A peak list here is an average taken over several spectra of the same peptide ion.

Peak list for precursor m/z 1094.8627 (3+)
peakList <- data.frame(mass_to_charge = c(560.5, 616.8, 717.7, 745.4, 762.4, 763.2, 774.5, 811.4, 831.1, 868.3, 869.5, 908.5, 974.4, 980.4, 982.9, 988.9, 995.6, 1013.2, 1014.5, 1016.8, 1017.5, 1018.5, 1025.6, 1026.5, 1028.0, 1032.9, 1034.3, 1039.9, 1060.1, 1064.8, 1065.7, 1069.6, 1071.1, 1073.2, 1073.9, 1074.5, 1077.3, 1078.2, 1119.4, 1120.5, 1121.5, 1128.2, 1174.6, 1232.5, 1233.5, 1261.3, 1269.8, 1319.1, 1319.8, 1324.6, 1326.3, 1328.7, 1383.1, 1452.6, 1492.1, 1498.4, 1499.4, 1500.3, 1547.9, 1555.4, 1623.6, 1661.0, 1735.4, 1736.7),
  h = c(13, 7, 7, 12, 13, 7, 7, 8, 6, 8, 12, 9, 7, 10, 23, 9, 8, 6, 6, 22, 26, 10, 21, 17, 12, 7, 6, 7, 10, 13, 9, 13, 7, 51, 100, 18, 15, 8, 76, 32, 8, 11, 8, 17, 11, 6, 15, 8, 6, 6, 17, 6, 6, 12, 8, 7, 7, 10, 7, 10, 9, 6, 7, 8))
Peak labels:
  745.4 y6
  908.5 y7
  1119.4 y9
  560.5 y9++
  1232.5 y10
  616.8 y10++
  1319.8 y11
  774.5 y13++
  831.1 y14++
  980.4 y17++
  1500.3 y26++
  1013.2 b9
  1128.2 b10
  1324.6 b12
  1452.6 b13
  762.4 b14++
  868.3 b16++
  982.9 b18++
  1269.8 b23++
  1498.4 b27++
  1016.8 b19-H2O++
  1073.9 b20-H2O++
  1120.5 y9 M+1
  1233.5 y10 M+1
First choice: LAVYDGSC(cam)FDPVQAVINNSLPNYNEDVLR
Conf.: fairly confident, 90%
PTMs: carbamidomethylation on C8; Molecular formula: C144H220N38O48S; Theoretical neutral mass: 3281.5663 Da; Intensity explained: 50%; Bonds covered: 14 of 28; Species: Escherichia coli; Residues the ladder does not order: L1-V3, Y4-F9, P11-V12, P21-N22, N24-V27, L28-R29

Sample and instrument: Sample source (organism): Escherichia coli. Ion dissociation was performed by CID. MS2 resolution: low (0.5 m/z tolerance).